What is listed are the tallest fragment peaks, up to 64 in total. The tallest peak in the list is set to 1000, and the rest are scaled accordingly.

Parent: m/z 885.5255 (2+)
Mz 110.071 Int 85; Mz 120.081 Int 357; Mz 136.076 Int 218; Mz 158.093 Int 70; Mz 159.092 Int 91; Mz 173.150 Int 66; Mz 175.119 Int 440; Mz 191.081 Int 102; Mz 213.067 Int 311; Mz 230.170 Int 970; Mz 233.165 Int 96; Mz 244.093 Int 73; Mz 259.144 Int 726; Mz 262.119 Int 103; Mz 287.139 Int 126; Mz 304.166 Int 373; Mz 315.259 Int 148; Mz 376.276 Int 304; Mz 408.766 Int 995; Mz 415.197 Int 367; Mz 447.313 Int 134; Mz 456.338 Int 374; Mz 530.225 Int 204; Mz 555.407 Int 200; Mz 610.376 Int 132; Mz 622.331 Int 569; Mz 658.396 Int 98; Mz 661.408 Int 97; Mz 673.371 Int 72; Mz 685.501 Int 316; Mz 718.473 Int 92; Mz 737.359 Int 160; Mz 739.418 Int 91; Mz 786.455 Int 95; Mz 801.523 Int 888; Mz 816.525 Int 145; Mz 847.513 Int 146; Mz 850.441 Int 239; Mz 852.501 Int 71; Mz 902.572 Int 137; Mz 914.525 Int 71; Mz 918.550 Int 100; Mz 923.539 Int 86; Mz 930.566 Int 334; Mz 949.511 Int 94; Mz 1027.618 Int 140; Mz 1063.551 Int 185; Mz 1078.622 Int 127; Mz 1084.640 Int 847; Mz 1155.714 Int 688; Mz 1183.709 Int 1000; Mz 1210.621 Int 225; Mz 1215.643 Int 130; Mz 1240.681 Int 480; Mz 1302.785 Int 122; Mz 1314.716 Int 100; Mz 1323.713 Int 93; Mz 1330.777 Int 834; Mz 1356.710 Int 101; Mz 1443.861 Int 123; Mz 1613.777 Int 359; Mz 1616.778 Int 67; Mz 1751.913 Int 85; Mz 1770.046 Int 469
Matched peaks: 376.276 y1; 447.313 y2; 610.376 y3; 739.418 y4; 852.501 y5; 923.539 y6; 1215.643 y8; 1314.716 y9; 456.338 b2; 555.407 b3; 718.473 b4; 847.513 b5; 918.550 b6; 315.259 a1; 1770.046 p; 136.076 imm(Y); 230.170 whole tag
Proposed sequence: [TMT6plex]-LLVYEALEYAK[TMT6plex]
Chance of being right: 90%
Modified residues: a TMT 6/10/11-plex tag on the N-terminus and a TMT 6/10/11-plex tag on K11
Formula: C79[13C]8H138N14[15N]2O22
Matched intensity: 22%
Bond coverage: 9 of 10
Protein match: Regulator of microtubule dynamics protein 1 (RMDN1, Q96DB5)
Residues: 141-151
Order not fixed by the main ion series: L1-L2

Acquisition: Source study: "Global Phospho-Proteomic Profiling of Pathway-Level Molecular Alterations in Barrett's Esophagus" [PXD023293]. The biological material was derived from Homo sapiens. Recorded for this sample: material: esophageal biopsy; multiplexed: Barrett's esophagus, paired adjacent normal and non-Barrett's control biopsies. The protease used was trypsin. For these measurements the instrument was Q Exactive HF-X. Multiply charged fragments may be listed at their singly charged m/z, since the data were charge-deconvoluted.